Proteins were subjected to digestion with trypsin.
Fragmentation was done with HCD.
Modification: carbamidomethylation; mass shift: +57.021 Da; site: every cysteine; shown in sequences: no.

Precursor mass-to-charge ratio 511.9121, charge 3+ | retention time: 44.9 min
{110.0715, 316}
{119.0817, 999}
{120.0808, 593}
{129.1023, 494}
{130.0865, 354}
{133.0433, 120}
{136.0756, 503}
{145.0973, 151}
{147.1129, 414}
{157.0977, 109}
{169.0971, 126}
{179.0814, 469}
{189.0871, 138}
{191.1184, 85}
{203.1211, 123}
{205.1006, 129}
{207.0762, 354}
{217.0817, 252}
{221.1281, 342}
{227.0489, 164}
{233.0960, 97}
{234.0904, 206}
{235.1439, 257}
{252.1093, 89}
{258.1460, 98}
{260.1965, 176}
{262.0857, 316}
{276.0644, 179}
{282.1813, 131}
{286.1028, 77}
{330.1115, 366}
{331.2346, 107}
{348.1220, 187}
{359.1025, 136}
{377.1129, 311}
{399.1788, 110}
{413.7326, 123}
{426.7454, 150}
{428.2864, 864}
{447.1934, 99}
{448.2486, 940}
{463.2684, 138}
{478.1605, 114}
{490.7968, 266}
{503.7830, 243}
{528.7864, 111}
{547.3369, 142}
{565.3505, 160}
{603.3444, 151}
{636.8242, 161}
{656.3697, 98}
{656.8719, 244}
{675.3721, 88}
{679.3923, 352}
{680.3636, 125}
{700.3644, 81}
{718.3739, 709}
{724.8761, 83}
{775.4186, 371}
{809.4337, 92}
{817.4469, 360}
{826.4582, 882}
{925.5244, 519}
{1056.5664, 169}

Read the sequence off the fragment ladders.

The neutral mass is 1532.714 Da for the 3+ precursor at m/z 511.9121.

Series: y; read from: C-terminus; start: water plus a proton (19.018):
y1 147.1129: +128.0951 = K
y2 260.1965: +113.0836 = L/I
y3 331.2346: +71.0381 = A
y4 428.2864: +97.0518 = P
y5 565.3505: +137.0641 = H
y6 679.3923: +114.0418 = N
y7 826.4582: +147.0659 = F
y8 925.5244: +99.0662 = V
y9 1056.5664: +131.0420 = M
End of the y ladder to MH+: 477.16 = a gap of unknown composition

In the b series, reading runs from the N-terminus and begins at a proton (1.007):
b2 262.0857: +261.0784 = a mass that would fit C(+57.02) + T, or M(+15.99) + N
b3 377.1129: +115.0272 = D
b4 478.1605: +101.0476 = T

Together the steps give {261.0784}DTMVFNHPALK, with each open stretch written as its mass. L stands for leucine or isoleucine, which have the same mass.

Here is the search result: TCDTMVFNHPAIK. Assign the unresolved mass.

TC(+57.02) accounts for the 261.0784 gap (calc. 261.078).
Whole peptide: calculated 1532.712 Da, measured 1532.714.

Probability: 0.99
Assignments: imm(H) 110.0715, imm(F) 120.0808, y(1)-H2O 129.1023, y(1)-NH3 130.0865, imm(C(cam)) 133.0433, y(1) 147.1129, a(2) 234.0904, y(2) 260.1965, b(2) 262.0857, internal PAI 282.1813, internal DTM-H2O 330.1115, y(3) 331.2346, internal DTM 348.1220, b(3)-H2O 359.1025, b(3) 377.1129, internal FNH 399.1788, y(7) 2+ 413.7326, y(4) 428.2864, internal DTMV 447.1934, y(8) 2+ 463.2684, b(4) 478.1605, y(9) 2+ 528.7864, y(5) 565.3505, y(11) 2+ 636.8242, y(6) 679.3923, y(7)-NH3 809.4337, y(7) 826.4582, y(8) 925.5244, y(9) 1056.5664